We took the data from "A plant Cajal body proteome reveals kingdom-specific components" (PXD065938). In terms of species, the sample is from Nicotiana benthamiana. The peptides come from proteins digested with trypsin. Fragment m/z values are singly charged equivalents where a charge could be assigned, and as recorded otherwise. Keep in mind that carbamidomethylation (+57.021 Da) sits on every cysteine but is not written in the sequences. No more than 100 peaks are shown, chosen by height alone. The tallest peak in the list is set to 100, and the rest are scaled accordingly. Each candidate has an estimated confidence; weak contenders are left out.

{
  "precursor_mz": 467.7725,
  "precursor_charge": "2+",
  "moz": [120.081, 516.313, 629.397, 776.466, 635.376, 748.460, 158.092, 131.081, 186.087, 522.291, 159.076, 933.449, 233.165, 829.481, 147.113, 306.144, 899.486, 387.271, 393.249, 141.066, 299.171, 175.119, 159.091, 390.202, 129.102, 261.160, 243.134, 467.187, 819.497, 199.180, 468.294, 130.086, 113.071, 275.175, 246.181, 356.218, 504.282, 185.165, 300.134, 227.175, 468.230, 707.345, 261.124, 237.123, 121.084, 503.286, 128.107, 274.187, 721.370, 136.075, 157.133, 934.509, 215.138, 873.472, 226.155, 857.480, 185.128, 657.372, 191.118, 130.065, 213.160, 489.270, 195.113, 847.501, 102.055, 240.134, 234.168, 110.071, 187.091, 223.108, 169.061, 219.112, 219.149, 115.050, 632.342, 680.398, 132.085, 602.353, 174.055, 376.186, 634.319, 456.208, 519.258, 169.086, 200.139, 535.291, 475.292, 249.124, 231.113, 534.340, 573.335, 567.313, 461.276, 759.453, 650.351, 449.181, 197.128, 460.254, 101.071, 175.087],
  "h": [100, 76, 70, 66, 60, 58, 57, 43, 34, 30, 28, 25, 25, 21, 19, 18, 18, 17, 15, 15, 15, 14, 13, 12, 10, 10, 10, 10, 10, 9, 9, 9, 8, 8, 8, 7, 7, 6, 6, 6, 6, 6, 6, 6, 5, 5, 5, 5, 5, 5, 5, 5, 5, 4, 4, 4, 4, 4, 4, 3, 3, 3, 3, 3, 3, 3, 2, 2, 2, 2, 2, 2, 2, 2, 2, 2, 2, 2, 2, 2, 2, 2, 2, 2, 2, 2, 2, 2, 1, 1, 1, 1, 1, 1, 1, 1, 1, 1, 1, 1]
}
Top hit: SAFLEIVR
How sure: 0.99
Formula: C43H71N11O12 | Precursor mass error: +2.2 ppm | Share of listed intensity explained: 53% | Cleavages seen: 7 of 7 | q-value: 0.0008 | Precursor neutral mass: 933.530 Da
Annotation: [(175.12, "y1 +R"), (274.19, "y2 +V"), (387.27, "y3 +I"), (516.31, "y4 +E"), (629.40, "y5 +L"), (776.47, "y6 +F"), (847.50, "y7 +A"), (159.08, "b2 +SA"), (306.14, "b3 +F"), (158.09, "y1-17"), (141.07, "b2-18"), (131.08, "a2"), (185.17, "int IV-28"), (191.12, "int AF-28"), (213.16, "int IV"), (215.14, "int LE-28"), (219.11, "int AF"), (233.17, "int FL-28"), (243.13, "int LE"), (261.16, "int FL"), (356.22, "int LEI"), (390.20, "int FLE"), (503.29, "int FLEI"), (102.06, "imm E"), (120.08, "imm F"), (121.08, "imm F isotope"), (132.09, "a2 isotope"), (234.17, "int FL-28 isotope")]